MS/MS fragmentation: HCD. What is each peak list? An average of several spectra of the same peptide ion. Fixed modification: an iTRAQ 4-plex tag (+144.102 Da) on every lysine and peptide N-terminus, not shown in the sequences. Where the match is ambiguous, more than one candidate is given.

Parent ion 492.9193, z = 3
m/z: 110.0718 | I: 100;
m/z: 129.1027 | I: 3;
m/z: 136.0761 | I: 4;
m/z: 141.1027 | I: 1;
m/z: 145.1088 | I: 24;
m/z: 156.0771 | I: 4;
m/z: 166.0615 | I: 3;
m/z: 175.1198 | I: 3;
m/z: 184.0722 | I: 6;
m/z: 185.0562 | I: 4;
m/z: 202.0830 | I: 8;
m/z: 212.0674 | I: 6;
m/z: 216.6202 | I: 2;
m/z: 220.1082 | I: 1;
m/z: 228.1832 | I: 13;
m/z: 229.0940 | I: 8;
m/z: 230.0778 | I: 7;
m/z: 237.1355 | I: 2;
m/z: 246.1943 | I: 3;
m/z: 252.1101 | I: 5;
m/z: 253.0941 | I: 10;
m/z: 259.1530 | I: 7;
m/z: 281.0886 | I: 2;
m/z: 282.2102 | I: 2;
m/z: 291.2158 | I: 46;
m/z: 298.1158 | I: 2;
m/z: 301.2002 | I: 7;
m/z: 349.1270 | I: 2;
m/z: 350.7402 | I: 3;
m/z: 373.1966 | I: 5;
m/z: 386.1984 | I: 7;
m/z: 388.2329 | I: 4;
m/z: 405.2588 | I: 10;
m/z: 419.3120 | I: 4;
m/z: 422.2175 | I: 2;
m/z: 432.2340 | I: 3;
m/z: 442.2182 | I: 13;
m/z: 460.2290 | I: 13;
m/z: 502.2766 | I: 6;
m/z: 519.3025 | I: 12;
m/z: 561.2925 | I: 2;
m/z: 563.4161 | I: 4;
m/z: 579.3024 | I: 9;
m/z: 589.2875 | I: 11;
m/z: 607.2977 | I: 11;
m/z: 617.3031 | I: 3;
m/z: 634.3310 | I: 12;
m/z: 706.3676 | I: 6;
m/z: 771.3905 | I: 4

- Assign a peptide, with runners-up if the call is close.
  NNSFVHDNNK
Match confidence: 99%

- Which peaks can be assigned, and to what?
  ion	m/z
imm. H	110.07
y1	291.22
cleaved tag	145.11
b3-H2O	442.22
b3	460.23
y4	634.33
y3	519.30
b4	607.30
b4-H2O	589.29
internal HD	253.09
y2	405.26
a4	579.30
internal NN	229.09
internal NS	202.08
y5++	386.20
internal DN	230.08
b1	259.15
y3-NH3	502.28
b5	706.37
internal NS-H2O	184.07
b2	373.20
y2-NH3	388.23
y5	771.39
y4-NH3	617.30
a3	432.23
internal VH	237.14
b6++	422.22

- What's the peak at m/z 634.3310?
  The peak at m/z 634.3310 comes from y4, that is, the last 4 residues (DNNK), charge 1+.

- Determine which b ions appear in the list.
  b1, b2, b3, b4, b5 and b6.

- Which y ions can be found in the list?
  y1, y2, y3, y4 and y5.